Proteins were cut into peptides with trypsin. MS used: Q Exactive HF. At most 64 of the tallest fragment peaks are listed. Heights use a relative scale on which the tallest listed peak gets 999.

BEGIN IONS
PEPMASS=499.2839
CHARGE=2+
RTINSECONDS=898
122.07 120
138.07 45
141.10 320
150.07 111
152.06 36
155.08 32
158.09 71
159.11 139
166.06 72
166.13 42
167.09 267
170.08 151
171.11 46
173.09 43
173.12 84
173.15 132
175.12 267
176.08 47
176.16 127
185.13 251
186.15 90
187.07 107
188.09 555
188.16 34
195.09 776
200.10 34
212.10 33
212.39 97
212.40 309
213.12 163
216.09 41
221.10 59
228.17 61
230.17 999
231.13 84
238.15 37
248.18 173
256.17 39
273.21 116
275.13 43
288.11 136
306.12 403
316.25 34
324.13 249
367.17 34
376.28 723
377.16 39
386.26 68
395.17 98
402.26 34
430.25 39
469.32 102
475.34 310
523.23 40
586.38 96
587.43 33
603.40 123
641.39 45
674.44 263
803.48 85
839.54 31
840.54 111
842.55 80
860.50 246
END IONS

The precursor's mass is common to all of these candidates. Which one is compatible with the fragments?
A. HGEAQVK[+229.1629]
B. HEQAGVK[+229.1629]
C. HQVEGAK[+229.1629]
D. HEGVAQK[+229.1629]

A
Totals of matched b and y ions: 10 for A, 6 for B, 2 for C and 5 for D.

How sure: 99%
Ions assigned: 376.28 y(1) | 475.34 y(2) | 603.40 y(3) | 674.44 y(4) | 803.48 y(5) | 860.50 y(6) | 195.09 b(2) | 324.13 b(3) | 395.17 b(4) | 523.23 b(5) | 586.38 y(3)-NH3 | 306.12 b(3)-H2O | 377.16 b(4)-H2O | 167.09 a(2) | 367.17 a(4) | 230.17 intact tag